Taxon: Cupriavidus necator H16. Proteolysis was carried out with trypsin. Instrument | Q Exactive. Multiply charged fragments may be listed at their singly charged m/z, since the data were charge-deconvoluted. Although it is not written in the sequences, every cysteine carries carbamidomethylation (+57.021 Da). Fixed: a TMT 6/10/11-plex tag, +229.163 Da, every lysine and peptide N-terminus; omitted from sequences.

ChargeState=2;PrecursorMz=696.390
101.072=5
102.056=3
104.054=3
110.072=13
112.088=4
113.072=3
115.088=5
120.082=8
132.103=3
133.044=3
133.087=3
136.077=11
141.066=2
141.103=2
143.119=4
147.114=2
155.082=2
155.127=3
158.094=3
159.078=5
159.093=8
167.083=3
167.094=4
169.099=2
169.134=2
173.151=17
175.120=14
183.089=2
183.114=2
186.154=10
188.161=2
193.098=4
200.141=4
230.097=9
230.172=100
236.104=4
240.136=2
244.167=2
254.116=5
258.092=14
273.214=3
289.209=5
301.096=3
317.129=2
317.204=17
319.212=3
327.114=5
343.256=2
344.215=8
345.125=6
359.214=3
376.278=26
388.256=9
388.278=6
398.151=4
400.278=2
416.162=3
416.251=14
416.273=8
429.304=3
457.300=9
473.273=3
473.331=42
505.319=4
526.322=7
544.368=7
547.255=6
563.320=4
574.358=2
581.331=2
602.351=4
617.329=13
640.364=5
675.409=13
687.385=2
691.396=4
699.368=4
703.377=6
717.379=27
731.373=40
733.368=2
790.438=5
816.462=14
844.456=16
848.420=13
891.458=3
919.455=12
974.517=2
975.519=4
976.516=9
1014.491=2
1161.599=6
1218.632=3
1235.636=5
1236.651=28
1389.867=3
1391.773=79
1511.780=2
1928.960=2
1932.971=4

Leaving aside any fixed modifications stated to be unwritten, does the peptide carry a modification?
No, none to report.

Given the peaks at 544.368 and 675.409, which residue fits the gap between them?
A difference of 131.041 is observed; it matches methionine (M), residue mass 131.040.

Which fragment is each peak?
376.278 (y1 +K) | 473.331 (y2 +P) | 544.368 (y3 +A) | 675.409 (y4 +M) | 790.438 (y5 +D) | 976.516 (y6 +W) | 317.204 (b1 +S) | 416.273 (b2 +V) | 602.351 (b3 +W) | 717.379 (b4 +D) | 848.420 (b5 +M) | 919.455 (b6 +A) | 699.368 (b4-H2O) | 289.209 (a1) | 388.278 (a2) | 574.358 (a3) | 891.458 (a6) | 687.385 (precursor-H2O²⁺) | 1391.773 (precursor) | 104.054 (imm M) | 159.093 (imm W) | 230.172 (cleaved tag)

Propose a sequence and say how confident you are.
{"SVWDMAPK": "99%"}

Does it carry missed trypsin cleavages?
None present.

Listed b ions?
b1, b2, b3, b4, b5 and b6.

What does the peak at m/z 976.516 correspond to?
The m/z 976.516 peak is y6, meaning the last 6 residues (WDMAPK), charge 1+.

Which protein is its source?
3-octaprenyl-4-hydroxybenzoate carboxy-lyase (ubiD, Q0K7T5), residues 120 to 127.